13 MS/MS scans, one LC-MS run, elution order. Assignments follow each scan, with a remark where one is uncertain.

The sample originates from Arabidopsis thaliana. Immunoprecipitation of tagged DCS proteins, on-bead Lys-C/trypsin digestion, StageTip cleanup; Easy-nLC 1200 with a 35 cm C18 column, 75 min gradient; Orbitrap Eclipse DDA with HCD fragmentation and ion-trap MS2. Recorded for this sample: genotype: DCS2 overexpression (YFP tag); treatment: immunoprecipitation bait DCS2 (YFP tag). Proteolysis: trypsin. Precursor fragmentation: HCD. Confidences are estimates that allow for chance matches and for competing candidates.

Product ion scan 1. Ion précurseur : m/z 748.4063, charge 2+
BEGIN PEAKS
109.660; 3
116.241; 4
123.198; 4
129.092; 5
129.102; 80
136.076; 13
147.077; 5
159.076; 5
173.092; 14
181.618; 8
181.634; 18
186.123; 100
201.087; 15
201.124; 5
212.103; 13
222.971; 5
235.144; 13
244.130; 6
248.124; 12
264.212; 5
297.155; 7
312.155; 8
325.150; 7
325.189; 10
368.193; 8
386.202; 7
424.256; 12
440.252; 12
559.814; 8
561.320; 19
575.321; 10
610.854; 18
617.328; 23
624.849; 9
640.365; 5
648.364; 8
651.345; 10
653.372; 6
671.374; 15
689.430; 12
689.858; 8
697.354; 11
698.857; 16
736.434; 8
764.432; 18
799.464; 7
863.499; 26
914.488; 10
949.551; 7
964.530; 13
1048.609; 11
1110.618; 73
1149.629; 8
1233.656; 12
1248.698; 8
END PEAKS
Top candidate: AEGKPVDKPNIVTGA (confidence 99%)
Measured neutral mass: 1494.798 Da; Specificity: one end was not made by the enzyme; Stretches of unproven order: A1-E2, G3-K4, P5-V6, P9-I11, G14-A15
Annotated peaks:
1110.618 y11+
610.854 y12-H2O++
671.374 y7+
201.087 b2+
173.092 a2+
440.252 int. KPVD
424.256 int. PNIV
248.124 y3+
697.354 b7+
651.345 int. PVDKPN
914.488 y9+
325.189 int. PNI
575.321 b11++
624.849 b12++
1248.698 b12+
312.155 int. PVD
1149.629 b11+
368.193 b4-H2O+
648.364 y13++
386.202 b4+
799.464 y8+
653.372 y7-H2O+
147.077 y2+

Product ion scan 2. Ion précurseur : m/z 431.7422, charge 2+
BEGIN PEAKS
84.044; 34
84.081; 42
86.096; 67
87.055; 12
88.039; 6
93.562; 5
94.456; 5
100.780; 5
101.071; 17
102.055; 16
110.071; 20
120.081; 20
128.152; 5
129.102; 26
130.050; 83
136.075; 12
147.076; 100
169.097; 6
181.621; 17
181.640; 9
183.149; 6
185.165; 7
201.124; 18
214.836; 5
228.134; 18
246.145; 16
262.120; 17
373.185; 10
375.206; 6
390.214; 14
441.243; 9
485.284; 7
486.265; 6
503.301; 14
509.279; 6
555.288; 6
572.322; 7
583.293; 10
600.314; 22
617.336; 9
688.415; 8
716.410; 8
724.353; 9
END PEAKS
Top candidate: KFNLNVQ (confidence 95%)
Measured neutral mass: 861.470 Da; Specificity: one end was not made by the enzyme; Stretches of unproven order: K1-N3
Annotated peaks:
147.076 y1+
130.050 y1-NH3+
86.096 imm L/I
84.081 imm K-NH3
84.044 imm Q-NH3
600.314 b5-NH3+
120.081 imm F
228.134 y2-H2O+
101.071 imm Q
262.120 int. FN
246.145 y2+
390.214 b3+
503.301 b4+
87.055 imm N
373.185 b3-NH3+
617.336 b5+
441.243 int. NLNV
716.410 b6+
688.415 a6+
485.284 b4-H2O+
375.206 int. FNL

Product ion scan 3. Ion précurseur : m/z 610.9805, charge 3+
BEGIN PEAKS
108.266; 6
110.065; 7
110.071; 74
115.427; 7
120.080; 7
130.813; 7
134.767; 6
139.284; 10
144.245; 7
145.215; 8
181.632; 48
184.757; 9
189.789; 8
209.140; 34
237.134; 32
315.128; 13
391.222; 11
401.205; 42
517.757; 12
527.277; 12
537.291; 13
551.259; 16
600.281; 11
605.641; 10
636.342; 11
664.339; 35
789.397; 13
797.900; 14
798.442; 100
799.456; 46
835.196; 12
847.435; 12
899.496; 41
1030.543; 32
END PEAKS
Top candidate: HVGQEIHMTPSITQPR (confidence 90%)
Measured neutral mass: 1829.920 Da; Specificity: one end was not made by the enzyme; Stretches of unproven order: G3-E5, P10-R16
Annotated peaks:
798.442 y7+
110.071 imm H
401.205 b7++
899.496 y8+
664.339 b6+
209.140 a2+
1030.543 y9+
237.134 b2+
551.259 b5+
797.900 y14++
789.397 y14-NH3++
315.128 int. GQE
847.435 y15++
600.281 b11-H2O++
636.342 a6+
110.065 b2-H2O++

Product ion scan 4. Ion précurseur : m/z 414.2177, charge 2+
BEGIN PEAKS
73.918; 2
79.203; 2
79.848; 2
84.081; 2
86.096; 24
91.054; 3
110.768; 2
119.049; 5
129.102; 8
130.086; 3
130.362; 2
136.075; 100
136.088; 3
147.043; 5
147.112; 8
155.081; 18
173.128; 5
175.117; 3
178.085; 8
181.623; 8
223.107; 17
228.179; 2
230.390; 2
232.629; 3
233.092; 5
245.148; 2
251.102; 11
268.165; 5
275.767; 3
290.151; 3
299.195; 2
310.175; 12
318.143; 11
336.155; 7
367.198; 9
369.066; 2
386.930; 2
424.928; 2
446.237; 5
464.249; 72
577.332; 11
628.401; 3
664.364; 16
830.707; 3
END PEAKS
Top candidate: YSLPGYK (confidence 99%)
Measured neutral mass: 826.421 Da; Specificity: one end was not made by the enzyme; Stretches of unproven order: none
Annotated peaks:
136.075 imm Y
464.249 y4+
86.096 imm L/I
155.081 int. PG
223.107 a2+
664.364 y6+
310.175 y2+
577.332 y5+
318.143 int. PGY
251.102 b2+
367.198 y3+
147.112 y1+
129.102 y1-H2O+
446.237 y4-H2O+
268.165 int. LPG
233.092 b2-H2O+
130.086 y1-NH3+
232.629 y4++
84.081 imm K-NH3

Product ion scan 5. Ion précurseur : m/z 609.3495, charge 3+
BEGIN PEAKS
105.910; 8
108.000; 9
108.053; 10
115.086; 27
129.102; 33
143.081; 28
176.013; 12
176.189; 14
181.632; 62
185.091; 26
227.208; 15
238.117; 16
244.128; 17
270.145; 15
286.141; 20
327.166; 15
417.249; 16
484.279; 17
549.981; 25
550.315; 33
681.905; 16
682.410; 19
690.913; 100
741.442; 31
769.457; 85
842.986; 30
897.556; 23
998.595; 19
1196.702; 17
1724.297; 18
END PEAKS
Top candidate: AATTTPATLTKPVGVNVGK (confidence 90%)
Measured neutral mass: 1825.027 Da; Specificity: one end was not made by the enzyme; Stretches of unproven order: P6-L9, P12-V15, N16-K19
Annotated peaks:
690.913 y14++
769.457 y8+
129.102 y1-H2O+
741.442 y15++
143.081 b2+
115.086 a2+
897.556 y9+
998.595 y10+
682.410 y14-NH3++
244.128 b3+
484.279 int. PATLT
417.249 y4+
681.905 y14-H2O++
270.145 int. TPA
327.166 b4-H2O+

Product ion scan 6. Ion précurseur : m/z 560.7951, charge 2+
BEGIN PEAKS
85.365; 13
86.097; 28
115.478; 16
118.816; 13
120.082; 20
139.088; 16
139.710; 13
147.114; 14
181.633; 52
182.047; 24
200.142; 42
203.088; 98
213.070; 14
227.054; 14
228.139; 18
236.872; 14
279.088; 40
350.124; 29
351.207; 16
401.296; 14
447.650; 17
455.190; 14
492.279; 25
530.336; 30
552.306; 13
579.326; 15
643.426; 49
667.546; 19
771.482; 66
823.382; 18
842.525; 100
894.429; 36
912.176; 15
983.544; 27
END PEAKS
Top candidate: MM[Oxidation]AQIEILR (confidence 55%) or M[Oxidation]MAQIEILR (confidence 45%)
From protein: Ketol-acid reductoisomerase, chloroplastic (At3g58610, Q05758); Measured neutral mass: 1119.576 Da
Annotated peaks for the first candidate:
842.525 y7+
771.482 y6+
643.426 y5+
279.088 b2+
530.336 y4+
350.124 b3+
86.097 imm L/I
401.296 y3+

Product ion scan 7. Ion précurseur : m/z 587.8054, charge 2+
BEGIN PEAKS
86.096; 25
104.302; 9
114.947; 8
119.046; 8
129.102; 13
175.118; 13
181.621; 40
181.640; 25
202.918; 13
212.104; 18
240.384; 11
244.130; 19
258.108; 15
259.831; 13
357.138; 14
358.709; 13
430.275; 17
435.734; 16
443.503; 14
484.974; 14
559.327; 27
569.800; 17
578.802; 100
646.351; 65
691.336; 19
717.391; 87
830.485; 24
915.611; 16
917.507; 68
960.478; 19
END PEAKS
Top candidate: QESLASELAAR (confidence 99%)
Measured neutral mass: 1173.596 Da; Specificity: one end was not made by the enzyme; Stretches of unproven order: Q1-E2, L8-A10
Annotated peaks:
578.802 parent-H2O++
717.391 y7+
917.507 y9+
646.351 y6+
559.327 y5+
86.096 imm L/I
830.485 y8+
430.275 y4+
258.108 b2+
175.118 y1+

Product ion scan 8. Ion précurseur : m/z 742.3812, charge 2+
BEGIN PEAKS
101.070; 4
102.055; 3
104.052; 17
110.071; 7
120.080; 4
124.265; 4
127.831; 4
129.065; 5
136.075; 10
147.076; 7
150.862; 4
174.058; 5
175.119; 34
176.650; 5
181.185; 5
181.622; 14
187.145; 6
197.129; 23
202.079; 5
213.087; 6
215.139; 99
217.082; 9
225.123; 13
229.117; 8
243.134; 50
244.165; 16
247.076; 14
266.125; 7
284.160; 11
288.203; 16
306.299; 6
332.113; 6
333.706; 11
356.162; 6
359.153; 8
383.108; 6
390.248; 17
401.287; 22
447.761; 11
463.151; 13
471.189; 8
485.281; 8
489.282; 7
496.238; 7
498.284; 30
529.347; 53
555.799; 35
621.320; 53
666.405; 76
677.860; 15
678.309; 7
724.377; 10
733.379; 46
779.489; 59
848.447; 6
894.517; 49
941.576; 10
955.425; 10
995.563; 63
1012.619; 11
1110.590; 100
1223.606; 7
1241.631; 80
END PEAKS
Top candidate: ELMDTDLHQIIR (confidence 99%)
Measured neutral mass: 1482.748 Da; Specificity: one end was not made by the enzyme; Stretches of unproven order: none
Annotated peaks:
1110.590 y9+
215.139 a2+
1241.631 y10+
666.405 y5+
995.563 y8+
779.489 y6+
529.347 y4+
621.320 y10++
243.134 b2+
894.517 y7+
733.379 parent-H2O++
555.799 y9++
175.119 y1+
498.284 y8++
401.287 y3+
104.052 imm M
390.248 y6++
288.203 y2+
677.860 y11++
247.076 int. MD
463.151 int. MDTD
225.123 b2-H2O+
447.761 y7++
955.425 b8+
217.082 int. DT
471.189 b4-H2O+
229.117 int. DL
110.071 imm H
489.282 y8-H2O++
266.125 int. HQ
356.162 b3-H2O+
101.070 imm Q
102.055 a1+

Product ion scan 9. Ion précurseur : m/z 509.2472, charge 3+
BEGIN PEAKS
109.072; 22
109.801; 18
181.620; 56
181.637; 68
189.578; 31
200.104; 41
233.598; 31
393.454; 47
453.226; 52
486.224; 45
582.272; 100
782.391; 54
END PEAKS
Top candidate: AQALGDTSSLEFMR (confidence 90%)
Measured neutral mass: 1524.720 Da; Stretches of unproven order: A1-Q2, A3-S8, S9-L10, F12-R14
Annotated peaks:
582.272 y4+
782.391 y6+
453.226 y3+
200.104 b2+

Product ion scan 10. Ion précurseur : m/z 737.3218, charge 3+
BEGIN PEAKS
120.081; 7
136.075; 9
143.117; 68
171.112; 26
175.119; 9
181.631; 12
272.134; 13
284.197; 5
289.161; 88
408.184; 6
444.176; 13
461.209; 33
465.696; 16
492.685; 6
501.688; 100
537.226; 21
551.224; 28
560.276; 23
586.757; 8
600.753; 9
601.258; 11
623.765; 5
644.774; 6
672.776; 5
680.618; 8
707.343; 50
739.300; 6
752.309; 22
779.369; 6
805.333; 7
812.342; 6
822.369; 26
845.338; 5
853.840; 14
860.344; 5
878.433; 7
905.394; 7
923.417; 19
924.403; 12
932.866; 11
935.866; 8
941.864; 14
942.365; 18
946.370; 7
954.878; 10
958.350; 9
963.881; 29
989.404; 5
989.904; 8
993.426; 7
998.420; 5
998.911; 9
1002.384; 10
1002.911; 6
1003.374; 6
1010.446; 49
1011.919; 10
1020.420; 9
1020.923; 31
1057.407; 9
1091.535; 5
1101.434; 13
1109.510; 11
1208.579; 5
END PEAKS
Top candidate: GILGYTEDDVVSTDFVGDNR with a calcium ion in place of two protons (+37.947 Da); the site is not settled (confidence 90%)
Measured neutral mass: 2208.944 Da
Annotated peaks:
289.161 y2+
143.117 a2+
707.343 y6+
1010.446 y9+
461.209 y4+
963.881 y17++
171.112 b2+
822.369 y7+
560.276 y5+
923.417 y8+
853.840 y15++
272.134 y2-NH3+
1101.434 b10+
444.176 y4-NH3+
1109.510 y10+
954.878 y17-H2O++
1011.919 y18-NH3++
1002.384 b9+
136.075 imm Y
175.119 y1+
1020.420 y18++
680.618 y18+++
993.426 y9-NH3+
120.081 imm F
805.333 y7-NH3+
905.394 y8-H2O+
284.197 b3+
845.338 y15-NH3++
1208.579 y11+

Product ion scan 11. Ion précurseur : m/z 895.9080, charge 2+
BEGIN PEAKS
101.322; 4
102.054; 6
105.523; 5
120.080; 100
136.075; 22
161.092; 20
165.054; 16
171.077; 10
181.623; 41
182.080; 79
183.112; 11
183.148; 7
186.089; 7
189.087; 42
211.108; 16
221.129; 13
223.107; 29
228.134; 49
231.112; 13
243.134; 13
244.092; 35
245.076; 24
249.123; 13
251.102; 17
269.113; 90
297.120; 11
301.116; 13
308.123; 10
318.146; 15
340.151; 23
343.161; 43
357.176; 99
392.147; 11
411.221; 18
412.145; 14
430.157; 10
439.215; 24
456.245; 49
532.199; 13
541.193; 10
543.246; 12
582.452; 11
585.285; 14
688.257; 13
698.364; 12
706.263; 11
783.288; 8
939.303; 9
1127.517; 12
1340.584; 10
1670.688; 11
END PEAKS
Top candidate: LNEVLEGQDEFFTSY (confidence 98%)
Measured neutral mass: 1789.801 Da; Specificity: one end was not made by the enzyme; Stretches of unproven order: L1-N2, L5-E6, G7-E10, F11-T13
Annotated peaks:
120.080 imm F
357.176 b3+
269.113 y2+
182.080 y1+
228.134 b2+
456.245 b4+
343.161 int. NEV
189.087 int. TS
244.092 int. NE
439.215 b4-NH3+
245.076 int. DE
340.151 b3-NH3+
136.075 imm Y
161.092 int. TS-CO
251.102 y2-H2O+
211.108 b2-NH3+
231.112 int. FT-H2O
221.129 int. FT-CO
249.123 int. FT
301.116 int. GQD
243.134 int. LE
698.364 b6+
1127.517 b10+
392.147 int. DEF
430.157 int. EGQD
171.077 int. TS-H2O
186.089 int. GQ
102.054 imm E

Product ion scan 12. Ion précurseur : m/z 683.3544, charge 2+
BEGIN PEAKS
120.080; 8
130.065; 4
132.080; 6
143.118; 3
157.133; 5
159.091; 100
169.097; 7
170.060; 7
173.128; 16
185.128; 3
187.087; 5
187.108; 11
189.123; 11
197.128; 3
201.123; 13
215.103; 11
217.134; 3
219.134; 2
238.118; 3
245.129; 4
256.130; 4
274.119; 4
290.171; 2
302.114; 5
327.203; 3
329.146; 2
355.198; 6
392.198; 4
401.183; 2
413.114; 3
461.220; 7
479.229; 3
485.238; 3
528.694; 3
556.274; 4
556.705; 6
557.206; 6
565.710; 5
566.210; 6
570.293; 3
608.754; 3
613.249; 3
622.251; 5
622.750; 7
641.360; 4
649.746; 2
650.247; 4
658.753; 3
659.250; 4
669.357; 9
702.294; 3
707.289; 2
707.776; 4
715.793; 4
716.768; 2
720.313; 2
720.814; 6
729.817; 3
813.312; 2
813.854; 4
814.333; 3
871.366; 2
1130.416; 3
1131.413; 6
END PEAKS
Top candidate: AIAGEAGVPFFSIS (confidence 40%) or AIAGEAGVPFFSLS (confidence 10%)
Measured neutral mass: 1364.694 Da
Annotated peaks for the first candidate:
201.123 y2-H2O+
669.357 b8+
120.080 imm F
157.133 a2+
641.360 a8+
185.128 b2+
570.293 b7+
219.134 y2+

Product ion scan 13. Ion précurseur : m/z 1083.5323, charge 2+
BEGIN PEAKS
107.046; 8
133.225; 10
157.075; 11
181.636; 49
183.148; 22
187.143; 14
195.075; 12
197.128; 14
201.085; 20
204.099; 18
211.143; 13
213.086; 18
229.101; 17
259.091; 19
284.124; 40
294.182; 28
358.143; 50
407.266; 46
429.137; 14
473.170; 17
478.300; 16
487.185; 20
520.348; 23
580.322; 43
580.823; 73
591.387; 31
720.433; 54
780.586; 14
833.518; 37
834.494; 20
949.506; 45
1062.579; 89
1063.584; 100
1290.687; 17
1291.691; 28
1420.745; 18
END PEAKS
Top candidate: IPPVLAELNDPMEEAETIAN (confidence 90%)
Measured neutral mass: 2165.050 Da; Specificity: one end was not made by the enzyme; Stretches of unproven order: I1-P2, P3-V4, N9-D10, P11-M12, E13-I18, A19-N20
Annotated peaks:
1063.584 b10+ iso1
1062.579 b10+
720.433 b7+
358.143 int. PME
407.266 b4+
833.518 b8+
591.387 b6+
294.182 int. PPV
520.348 b5+
183.148 a2+
487.185 int. PMEE
204.099 y2+
473.170 int. DPME
1290.687 b12+
478.300 int. PPVLA
211.143 b2+